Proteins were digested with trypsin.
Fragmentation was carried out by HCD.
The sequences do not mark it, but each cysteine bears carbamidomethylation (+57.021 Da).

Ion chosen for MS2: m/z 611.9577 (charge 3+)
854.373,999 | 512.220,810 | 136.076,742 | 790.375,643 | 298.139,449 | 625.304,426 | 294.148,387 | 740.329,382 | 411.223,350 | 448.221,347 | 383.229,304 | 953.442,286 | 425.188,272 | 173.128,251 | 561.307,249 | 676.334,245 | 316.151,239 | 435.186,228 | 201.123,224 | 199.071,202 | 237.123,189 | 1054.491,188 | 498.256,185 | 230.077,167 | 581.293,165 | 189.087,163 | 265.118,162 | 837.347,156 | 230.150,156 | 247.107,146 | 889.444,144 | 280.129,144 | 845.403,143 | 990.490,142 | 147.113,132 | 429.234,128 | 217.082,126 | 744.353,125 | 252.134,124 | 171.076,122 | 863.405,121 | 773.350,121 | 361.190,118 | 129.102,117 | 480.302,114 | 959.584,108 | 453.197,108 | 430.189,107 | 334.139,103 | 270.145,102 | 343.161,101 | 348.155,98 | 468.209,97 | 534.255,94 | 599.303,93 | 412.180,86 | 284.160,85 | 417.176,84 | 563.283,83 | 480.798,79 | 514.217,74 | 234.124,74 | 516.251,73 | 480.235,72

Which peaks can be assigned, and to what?
129.102: y1-H2O, 136.076: imm(Y), 147.113: y1, 173.128: int LS-CO, 189.087: a2, 199.071: b2-H2O, 201.123: int LS, 217.082: b2, 230.077: int ND, 230.150: y2-CH4SO, 237.123: int TY-CO, 247.107: int TY-H2O, 265.118: int TY, 294.148: y2, 298.139: b3-H2O, 316.151: b3, 343.161: int NDL, 361.190: y3-CH4SO, 411.223: b4-H2O, 425.188: y3, 429.234: b4, 448.221: y4-CH4SO, 453.197: int STYT, 498.256: b5-H2O, 512.220: y4, 561.307: y5-CH4SO, 599.303: b6-H2O, 625.304: y5, 676.334: y6-CH4SO, 740.329: y6, 790.375: y7-CH4SO, 837.347: y7-NH3, 854.373: y7, 863.405: b8-H2O, 889.444: y8-CH4SO, 953.442: y8, 990.490: y9-CH4SO, 1054.491: y9

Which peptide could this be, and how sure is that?
ESVLSTYTVNDLSMM[Oxidation]K
Match confidence: strong

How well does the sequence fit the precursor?
We calculate m/z 611.9585, so the error is -1.3 ppm.